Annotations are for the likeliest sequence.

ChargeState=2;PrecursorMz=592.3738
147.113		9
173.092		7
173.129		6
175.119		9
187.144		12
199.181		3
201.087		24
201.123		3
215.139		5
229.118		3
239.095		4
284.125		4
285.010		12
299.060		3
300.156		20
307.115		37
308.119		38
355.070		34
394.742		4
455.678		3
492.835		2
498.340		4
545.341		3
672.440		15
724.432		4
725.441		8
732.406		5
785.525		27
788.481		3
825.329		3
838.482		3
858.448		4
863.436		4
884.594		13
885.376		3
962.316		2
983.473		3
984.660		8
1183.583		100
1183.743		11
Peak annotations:
y1 147.113
a2 173.092
b2 201.087
b3 300.156
y6 672.440
y7 785.525
y8 884.594
prec 1183.743
Interpretation: AEVVLGNIIKK, confident
Modifications: none; Formula: C54H98N14O15; Calculated monoisotopic mass: 1182.7336 Da; Mass error: -0.5 ppm; Share of listed intensity explained: 27%; Bond coverage: 5 of 10; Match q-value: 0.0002; Protein's organism: Mus musculus

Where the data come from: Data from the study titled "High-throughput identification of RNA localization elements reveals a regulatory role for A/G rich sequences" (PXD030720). Taxonomy: Mus musculus. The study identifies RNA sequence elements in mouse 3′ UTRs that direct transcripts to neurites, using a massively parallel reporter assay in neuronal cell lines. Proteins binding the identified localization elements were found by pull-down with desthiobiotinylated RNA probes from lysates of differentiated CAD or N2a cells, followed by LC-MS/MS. Experimental condition: material: RNA pull-down eluate from differentiated neuronal cell lysate; extract: desthiobiotinylated RNA affinity purification. The protease here was trypsin. Instrument | Q Exactive HF. The peak lists were processed by MaxQuant, which moves fragments of known charge to their 1+ m/z.